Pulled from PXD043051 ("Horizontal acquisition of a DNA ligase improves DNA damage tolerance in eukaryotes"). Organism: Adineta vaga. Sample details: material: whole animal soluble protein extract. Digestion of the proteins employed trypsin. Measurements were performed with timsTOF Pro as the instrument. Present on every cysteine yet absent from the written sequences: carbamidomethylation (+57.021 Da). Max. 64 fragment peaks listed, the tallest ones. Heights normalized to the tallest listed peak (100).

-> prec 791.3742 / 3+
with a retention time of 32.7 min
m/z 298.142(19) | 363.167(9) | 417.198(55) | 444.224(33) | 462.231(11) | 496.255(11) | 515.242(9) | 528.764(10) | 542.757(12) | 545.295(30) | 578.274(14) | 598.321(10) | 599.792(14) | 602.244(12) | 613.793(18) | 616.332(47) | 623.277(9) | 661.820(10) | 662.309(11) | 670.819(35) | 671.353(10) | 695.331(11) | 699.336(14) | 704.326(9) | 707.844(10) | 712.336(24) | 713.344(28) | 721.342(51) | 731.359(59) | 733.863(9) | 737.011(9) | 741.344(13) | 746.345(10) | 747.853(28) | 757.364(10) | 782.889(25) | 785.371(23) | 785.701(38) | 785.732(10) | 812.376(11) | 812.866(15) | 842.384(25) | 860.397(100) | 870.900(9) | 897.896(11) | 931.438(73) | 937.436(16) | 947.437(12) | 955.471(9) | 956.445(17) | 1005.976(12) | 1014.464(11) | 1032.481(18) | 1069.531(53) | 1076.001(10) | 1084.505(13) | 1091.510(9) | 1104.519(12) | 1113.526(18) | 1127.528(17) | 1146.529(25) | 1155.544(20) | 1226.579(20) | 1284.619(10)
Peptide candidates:
- FGGTVVQHEEAANTAEDAKPT(fo)AT [75%]
- FGGTVVQHEEAANTAEDAKPTAT(fo) [10%]
These differ only in where the modification sits.
Matched peaks (best match):
- 417.198: y4
- 545.295: y5
- 616.332: y6
- 731.359: y7
- 860.397: y8
- 931.438: y9
- 1032.481: y10
- 1146.529: y11
- 842.384: y16++
- 363.167: b4
- 462.231: b5
- 955.471: b9
- 1084.505: b10
- 542.757: b10++
- 1155.544: b11
- 578.274: b11++
- 1226.579: b12
- 613.793: b12++
- 670.819: b13++
- 721.342: b14++
- 1091.510: b21++
- 598.321: y6-H2O
- 713.344: y7-H2O
- 1014.464: y10-H2O
- 897.896: y17-NH3++
- 947.437: y18-NH3++
- 1076.001: y21-NH3++
- 1104.519: y22-NH3++
- 444.224: b5-H2O
- 671.353: b7-H2O
- 662.309: b13-NH3++
- 712.336: b14-H2O++
- 747.853: b15-H2O++
- 812.376: b16-H2O++
- 812.866: b16-NH3++
- 785.371: p-H2O+++
- 785.701: p-NH3+++
- 298.142: internal PT(fo)A